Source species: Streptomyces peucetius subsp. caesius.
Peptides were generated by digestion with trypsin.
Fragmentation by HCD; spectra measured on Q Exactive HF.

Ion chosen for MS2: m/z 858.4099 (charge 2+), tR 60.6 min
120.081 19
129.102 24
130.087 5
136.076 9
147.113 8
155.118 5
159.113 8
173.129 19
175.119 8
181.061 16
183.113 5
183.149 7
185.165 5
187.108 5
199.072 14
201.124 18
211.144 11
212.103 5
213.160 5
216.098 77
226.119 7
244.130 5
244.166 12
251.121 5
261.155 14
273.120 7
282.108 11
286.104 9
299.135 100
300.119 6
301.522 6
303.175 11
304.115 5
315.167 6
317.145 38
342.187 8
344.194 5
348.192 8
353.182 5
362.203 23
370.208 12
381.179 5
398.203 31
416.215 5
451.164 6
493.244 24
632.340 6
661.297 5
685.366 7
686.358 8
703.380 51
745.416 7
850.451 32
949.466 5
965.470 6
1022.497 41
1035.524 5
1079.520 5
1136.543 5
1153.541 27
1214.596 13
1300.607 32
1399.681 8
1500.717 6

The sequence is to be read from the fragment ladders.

The neutral mass is 1714.805 Da for the 2+ precursor at m/z 858.4099.

y fragments, read from the C-terminus, starting with one water and one proton (19.018):
y1 147.113: +128.095 = K
y2 261.155: +114.042 = N
y3 362.203: +101.048 = T
y4 493.244: +131.041 = M
y6 703.380: +210.136 = possibly L/I + P
y7 850.451: +147.071 = F
y8 965.470: +115.019 = D
y9 1022.497: +57.027 = G
y10 1153.541: +131.044 = M
y11 1300.607: +147.066 = F
y12 1399.681: +99.074 = V
y13 1500.717: +101.036 = T
From the final y ion to the whole peptide (MH+): 215.10 = possibly N + T, or Q + S

The b series goes from the N-terminus, and its starting value is a proton (1.007):
b2 216.098: +215.091 = possibly N + T, or Q + S
b3 317.145: +101.047 = T
b4 416.215: +99.070 = V

That gives {215.091}TVFMGDF{210.136}MTNK; these steps do not settle the rest.

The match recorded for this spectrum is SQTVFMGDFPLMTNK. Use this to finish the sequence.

215.091: SQ, 215.091 by calculation
210.136: PL, 210.137 by calculation
Peptide mass: 1714.806 Da (calculated).

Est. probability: 0.99
Fragment assignments:
* 120.081 = immonium F
* 129.102 = y1-H2O
* 130.087 = y1-NH3
* 147.113 = y1
* 173.129 = internal TV-CO
* 183.113 = internal TV-H2O
* 183.149 = internal PL-CO
* 199.072 = b2-NH3
* 201.124 = internal TV
* 211.144 = internal PL
* 216.098 = b2
* 244.130 = y2-NH3
* 261.155 = y2
* 299.135 = b3-H2O
* 300.119 = b3-NH3
* 317.145 = b3
* 342.187 = internal PLM
* 344.194 = y3-H2O
* 348.192 = internal TVF
* 362.203 = y3
* 398.203 = b4-H2O
* 416.215 = b4
* 451.164 = internal FMGD
* 493.244 = y4
* 685.366 = y6-H2O
* 686.358 = y6-NH3
* 703.380 = y6
* 850.451 = y7
* 965.470 = y8
* 1022.497 = y9
* 1153.541 = y10
* 1300.607 = y11
* 1399.681 = y12
* 1500.717 = y13